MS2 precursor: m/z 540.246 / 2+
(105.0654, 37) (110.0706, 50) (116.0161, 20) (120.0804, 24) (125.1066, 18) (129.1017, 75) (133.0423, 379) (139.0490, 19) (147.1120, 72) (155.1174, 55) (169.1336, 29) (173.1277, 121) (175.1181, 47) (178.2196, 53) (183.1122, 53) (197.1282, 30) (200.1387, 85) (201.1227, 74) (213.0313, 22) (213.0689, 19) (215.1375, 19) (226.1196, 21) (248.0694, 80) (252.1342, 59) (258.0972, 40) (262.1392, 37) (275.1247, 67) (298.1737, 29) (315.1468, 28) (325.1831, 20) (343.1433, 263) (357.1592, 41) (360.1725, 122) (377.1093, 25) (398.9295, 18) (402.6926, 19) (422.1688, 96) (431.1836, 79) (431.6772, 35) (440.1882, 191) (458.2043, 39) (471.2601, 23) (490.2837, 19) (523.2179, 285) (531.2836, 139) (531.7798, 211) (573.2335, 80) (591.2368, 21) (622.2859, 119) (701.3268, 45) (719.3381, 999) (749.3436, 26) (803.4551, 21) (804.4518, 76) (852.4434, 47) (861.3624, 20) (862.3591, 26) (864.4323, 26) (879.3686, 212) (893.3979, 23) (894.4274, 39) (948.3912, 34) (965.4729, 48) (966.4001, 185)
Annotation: 147.11 y1; 262.14 y2; 422.17 y3; 523.22 y4; 622.29 y5; 719.34 y6; 360.17 y6^2; 879.37 y7; 440.19 y7^2; 966.40 y8; 201.12 b2; 458.20 b4; 129.10 y1-H2O; 701.33 y6-H2O; 861.36 y7-H2O; 431.18 y7-H2O^2; 431.68 y7-NH3^2; 948.39 y8-H2O; 183.11 b2-H2O; 343.14 b3-H2O; 173.13 a2; 169.13 internal PV-CO; 197.13 internal PV; 248.07 internal SC(+57.02); 298.17 internal PVT; 357.16 internal C(+57.02)PV; 377.11 internal TC(+57.02)D; 573.23 internal PVTC(+57.02)D; 133.04 imm C(cam)
Top hit: LSC(+57.02)PVTC(+57.02)DK - 99%
Mods: carbamidomethylation on C3 and carbamidomethylation on C7 | Elemental formula: C43H74N12O16S2 | Share of listed intensity explained: 72% | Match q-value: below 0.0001 | Source protein: Beta-tectorin (TECTB, Q96PL2) | Residues: 274-282 | Organism: Homo sapiens | Precursor neutral mass: 1078.477 Da

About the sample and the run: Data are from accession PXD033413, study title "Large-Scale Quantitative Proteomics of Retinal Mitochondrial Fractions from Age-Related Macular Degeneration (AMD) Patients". The sample analysed here came from Homo sapiens. Sample conditions: material: retinal pigment epithelium, organelle-enriched fraction; clinical group: no AMD (Minnesota Grading System stage 1). Digestion: trypsin. Spectra were acquired on Orbitrap Fusion Lumos.